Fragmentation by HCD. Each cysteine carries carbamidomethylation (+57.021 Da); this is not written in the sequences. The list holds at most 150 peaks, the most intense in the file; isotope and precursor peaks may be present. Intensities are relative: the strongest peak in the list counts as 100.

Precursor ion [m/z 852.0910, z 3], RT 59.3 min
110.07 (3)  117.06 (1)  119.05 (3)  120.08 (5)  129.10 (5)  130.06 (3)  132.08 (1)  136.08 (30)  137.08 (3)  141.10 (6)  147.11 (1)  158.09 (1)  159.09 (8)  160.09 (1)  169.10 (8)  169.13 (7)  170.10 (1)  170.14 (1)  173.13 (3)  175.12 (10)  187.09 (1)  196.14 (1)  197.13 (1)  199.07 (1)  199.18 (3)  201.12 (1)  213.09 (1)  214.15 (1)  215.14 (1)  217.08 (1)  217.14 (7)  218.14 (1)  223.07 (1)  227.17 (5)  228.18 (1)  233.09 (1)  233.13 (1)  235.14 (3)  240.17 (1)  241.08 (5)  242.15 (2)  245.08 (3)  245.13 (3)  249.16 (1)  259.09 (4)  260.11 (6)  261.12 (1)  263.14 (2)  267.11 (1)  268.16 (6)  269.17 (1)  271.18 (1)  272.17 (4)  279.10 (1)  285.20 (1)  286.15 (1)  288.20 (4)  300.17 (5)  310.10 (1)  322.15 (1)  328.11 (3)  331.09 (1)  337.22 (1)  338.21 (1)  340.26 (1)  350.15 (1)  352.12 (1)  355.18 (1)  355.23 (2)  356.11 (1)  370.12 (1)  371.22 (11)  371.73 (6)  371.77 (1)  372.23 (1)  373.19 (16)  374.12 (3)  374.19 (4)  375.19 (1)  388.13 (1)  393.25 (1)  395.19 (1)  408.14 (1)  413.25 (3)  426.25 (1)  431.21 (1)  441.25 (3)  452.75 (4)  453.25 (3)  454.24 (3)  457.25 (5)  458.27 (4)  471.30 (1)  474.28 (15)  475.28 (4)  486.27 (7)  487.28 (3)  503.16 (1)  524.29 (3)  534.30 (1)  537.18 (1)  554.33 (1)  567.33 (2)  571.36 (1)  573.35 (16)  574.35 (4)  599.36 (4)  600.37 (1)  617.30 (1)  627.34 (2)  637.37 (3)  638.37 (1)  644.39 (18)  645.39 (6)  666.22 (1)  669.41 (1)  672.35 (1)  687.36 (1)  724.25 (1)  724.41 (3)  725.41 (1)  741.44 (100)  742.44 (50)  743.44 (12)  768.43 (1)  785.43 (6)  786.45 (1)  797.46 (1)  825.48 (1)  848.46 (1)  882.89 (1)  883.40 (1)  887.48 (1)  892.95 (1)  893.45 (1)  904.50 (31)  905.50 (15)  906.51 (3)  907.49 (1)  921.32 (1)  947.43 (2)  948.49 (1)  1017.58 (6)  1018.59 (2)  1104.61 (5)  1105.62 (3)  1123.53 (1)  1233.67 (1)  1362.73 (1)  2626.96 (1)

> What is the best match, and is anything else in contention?
- LMQILWYDEEESLYPAVWLR 99%

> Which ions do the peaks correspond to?
Y immonium at 136.08, Y immonium 13C at 137.08, PA-28 internal at 141.10, y1-17 at 158.09, W immonium at 159.09, W immonium 13C at 160.09, PA internal at 169.10, PA internal 13C at 170.10, SL-28 internal at 173.13, y1 at 175.12, ES-18 internal at 199.07, IL-28 internal at 199.18, SL internal at 201.12, QI-28 internal at 214.15, ES internal at 217.08, a2 at 217.14, a2 13C at 218.14, IL internal at 227.17, IL internal 13C at 228.18, YP-28 internal at 233.13, EE-18 internal at 241.08, QI internal at 242.15, DE internal at 245.08, b2 at 245.13, EE internal at 259.09, MQ internal at 260.11, YP internal at 261.12, PAV internal at 268.16, PAV internal 13C at 269.17, y2-17 at 271.18, LW-28 internal at 272.17, YD internal at 279.10, VW internal at 286.15, y2 at 288.20, LW internal at 300.17, WY-28 internal at 322.15, WY internal at 350.15, b3-18 at 355.18, QIL internal at 355.23, DEE-18 internal at 356.11, EEE-18 internal at 370.12, y6^2 at 371.22, y6^2 13C at 371.73, y6^2 13C2 at 372.23, b3 at 373.19, DEE internal at 374.12, b3 13C at 374.19, b3 13C2 at 375.19, EEE internal at 388.13, YDE internal at 408.14, ILW internal at 413.25, y7^2 at 452.75, y7^2 13C at 453.25, PAVW internal at 454.24, y3-17 at 457.25, a4 at 458.27, y3 at 474.28, y3 13C at 475.28, b4 at 486.27, b4 13C at 487.28, DEEE internal at 503.16, YDEE internal at 537.18, PAVWL internal at 567.33, a5 at 571.36, y4 at 573.35, y4 13C at 574.35, b5 at 599.36, b5 13C at 600.37, y5 at 644.39, y5 13C at 645.39, y6-17 at 724.41, y6-17 13C at 725.41, y6 at 741.44, y6 13C at 742.44, y6 13C2 at 743.44, b6 at 785.43, y7-17 at 887.48, y7 at 904.50, y7 13C at 905.50, y7 13C2 at 906.51, y8 at 1017.58, y8 13C at 1018.59, y9 at 1104.61, y9 13C at 1105.62

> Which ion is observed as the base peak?
m/z 741.44 = y6; the last 6 residues (PAVWLR), charge 1+.

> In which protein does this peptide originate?
Gamma-butyrobetaine dioxygenase (BBOX1, O75936), residues 16 to 35.